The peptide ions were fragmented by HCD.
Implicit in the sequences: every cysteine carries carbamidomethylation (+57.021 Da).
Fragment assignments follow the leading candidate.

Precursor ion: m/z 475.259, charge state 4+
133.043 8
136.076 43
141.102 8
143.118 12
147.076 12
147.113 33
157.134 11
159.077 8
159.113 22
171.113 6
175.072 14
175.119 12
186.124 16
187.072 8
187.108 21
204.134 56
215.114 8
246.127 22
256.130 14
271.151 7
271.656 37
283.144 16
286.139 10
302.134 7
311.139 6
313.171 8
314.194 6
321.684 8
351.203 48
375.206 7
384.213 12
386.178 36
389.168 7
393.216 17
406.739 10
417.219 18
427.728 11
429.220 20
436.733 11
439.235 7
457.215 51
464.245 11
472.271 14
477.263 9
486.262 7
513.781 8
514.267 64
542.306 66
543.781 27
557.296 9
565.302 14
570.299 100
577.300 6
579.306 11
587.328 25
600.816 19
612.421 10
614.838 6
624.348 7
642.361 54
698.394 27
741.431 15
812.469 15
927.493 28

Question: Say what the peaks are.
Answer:
* 136.076 = immonium Y
* 143.118 = AV-CO internal
* 147.076 = SS-CO internal
* 147.113 = y1
* 159.077 = DA-CO internal
* 171.113 = AV internal
* 175.072 = SS internal
* 186.124 = y2-H2O
* 187.072 = DA internal
* 187.108 = y2-NH3
* 204.134 = y2
* 271.151 = b3
* 283.144 = YF-CO internal
* 286.139 = VDA internal
* 302.134 = SVD internal
* 311.139 = YF internal
* 313.171 = y5-NH3²⁺
* 321.684 = y5²⁺
* 351.203 = y3
* 384.213 = b8-H2O²⁺
* 386.178 = b4
* 389.168 = SSVD internal
* 393.216 = b8²⁺
* 406.739 = y7²⁺
* 427.728 = b9-H2O²⁺
* 429.220 = a5
* 436.733 = b9²⁺
* 439.235 = KYF internal
* 457.215 = b5
* 477.263 = b10-H2O²⁺
* 486.262 = b10²⁺
* 513.781 = y9²⁺
* 514.267 = y4
* 542.306 = a6
* 543.781 = b11²⁺
* 557.296 = y10²⁺
* 570.299 = b6
* 600.816 = y11²⁺
* 642.361 = y5
* 698.394 = b7
* 741.431 = y6
* 812.469 = y7
* 927.493 = y8

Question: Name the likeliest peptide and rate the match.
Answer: GGRDALKSSVDAVKYFGK [confident, 99%]

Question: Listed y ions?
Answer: y1, y2, y3, y4, y5, y6, y7, y8, y9, y10 and y11.